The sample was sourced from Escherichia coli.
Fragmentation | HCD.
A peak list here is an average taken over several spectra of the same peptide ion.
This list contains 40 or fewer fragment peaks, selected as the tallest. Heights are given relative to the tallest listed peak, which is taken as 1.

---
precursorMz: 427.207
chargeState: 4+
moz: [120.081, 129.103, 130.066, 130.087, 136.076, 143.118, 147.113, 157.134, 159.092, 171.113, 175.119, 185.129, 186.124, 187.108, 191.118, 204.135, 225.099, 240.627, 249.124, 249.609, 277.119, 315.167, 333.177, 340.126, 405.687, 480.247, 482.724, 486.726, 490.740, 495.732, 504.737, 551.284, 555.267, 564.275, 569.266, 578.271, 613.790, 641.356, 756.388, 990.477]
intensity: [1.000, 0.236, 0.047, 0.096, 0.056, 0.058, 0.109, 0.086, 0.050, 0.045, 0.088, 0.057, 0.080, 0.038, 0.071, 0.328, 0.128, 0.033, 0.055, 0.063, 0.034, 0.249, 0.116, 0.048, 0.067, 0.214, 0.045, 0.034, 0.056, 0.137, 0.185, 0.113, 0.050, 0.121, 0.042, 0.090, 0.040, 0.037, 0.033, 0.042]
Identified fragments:
- y1 +K, 147.113
- y2 +G, 204.135
- y3 +E, 333.177
- y4 +F, 480.247
- y4^2, 240.627
- y5 +A, 551.284
- b2 +HS, 225.099
- b3 +D, 340.126
- b6^2 +WQR, 405.687
- b8^2 +PT, 504.737
- b9^2 +F, 578.271
- b10^2 +A, 613.790
- y1-H2O, 129.103
- y1-NH3, 130.087
- y2-H2O, 186.124
- y2-NH3, 187.108
- y3-H2O, 315.167
- b8-H2O^2, 495.732
- b9-H2O^2, 569.266
- internal TF, 249.124
- internal FE, 277.119
- internal PTFAF, 564.275
- imm F, 120.081
- imm W, 159.092
Peptide call: HSDWQRPTFAFEGK
Est. probability: 99%
Chemical formula: C78H108N22O22 | Monoisotopic mass: 1704.8009 Da | Intensity explained: 81% | Protein: Ribonuclease E (rne, P21513) | Residues: 1025-1038 | Taxon: Escherichia coli | Order taken from the database: H1-S2, W4-R6, P7-T8